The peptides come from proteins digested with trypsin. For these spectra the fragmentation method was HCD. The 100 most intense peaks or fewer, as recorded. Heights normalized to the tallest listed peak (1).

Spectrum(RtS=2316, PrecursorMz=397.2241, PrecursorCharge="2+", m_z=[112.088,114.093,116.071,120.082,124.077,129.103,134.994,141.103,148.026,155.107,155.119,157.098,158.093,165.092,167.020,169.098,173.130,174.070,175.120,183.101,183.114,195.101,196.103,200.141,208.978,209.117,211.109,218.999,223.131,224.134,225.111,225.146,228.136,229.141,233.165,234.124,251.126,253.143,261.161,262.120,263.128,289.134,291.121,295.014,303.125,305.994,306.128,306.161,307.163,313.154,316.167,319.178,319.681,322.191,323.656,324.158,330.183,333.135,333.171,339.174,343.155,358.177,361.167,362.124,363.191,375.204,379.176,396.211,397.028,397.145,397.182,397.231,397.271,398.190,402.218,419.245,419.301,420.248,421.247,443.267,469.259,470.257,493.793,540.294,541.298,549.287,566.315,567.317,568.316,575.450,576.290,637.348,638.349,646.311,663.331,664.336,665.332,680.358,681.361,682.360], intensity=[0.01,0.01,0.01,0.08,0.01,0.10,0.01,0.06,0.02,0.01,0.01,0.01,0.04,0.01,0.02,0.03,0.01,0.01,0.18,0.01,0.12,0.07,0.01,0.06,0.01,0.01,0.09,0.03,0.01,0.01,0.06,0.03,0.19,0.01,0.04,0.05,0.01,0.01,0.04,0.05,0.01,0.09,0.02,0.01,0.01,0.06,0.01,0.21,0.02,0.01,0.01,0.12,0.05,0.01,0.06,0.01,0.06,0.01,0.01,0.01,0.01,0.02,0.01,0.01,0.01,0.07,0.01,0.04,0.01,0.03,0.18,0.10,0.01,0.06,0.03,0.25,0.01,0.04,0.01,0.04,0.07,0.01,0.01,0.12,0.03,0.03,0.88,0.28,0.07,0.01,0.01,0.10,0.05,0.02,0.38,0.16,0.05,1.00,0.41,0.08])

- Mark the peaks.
  - 112.088: immonium R-NH3
- 120.082: immonium F
- 158.093: y1-NH3
- 175.120: y1
- 200.141: a2
- 211.109: b2-NH3
- 228.136: b2
- 229.141: b2 iso1
- 233.165: int(FL-CO)
- 234.124: int(NF-CO)
- 261.161: int(FL)
- 262.120: int(NF)
- 289.134: y2-NH3
- 306.161: y2
- 307.163: y2 iso1
- 358.177: b3-NH3
- 375.204: b3
- 402.218: y3-NH3
- 419.245: y3
- 420.248: y3 iso1
- 549.287: y4-NH3
- 566.315: y4
- 567.317: y4 iso1
- 568.316: y4 iso2
- 663.331: y5-NH3
- 664.336: y5-NH3 iso1
- 680.358: y5
- 681.361: y5 iso1
- 682.360: y5 iso2

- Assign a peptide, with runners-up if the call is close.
  1) INFLMR [0.99]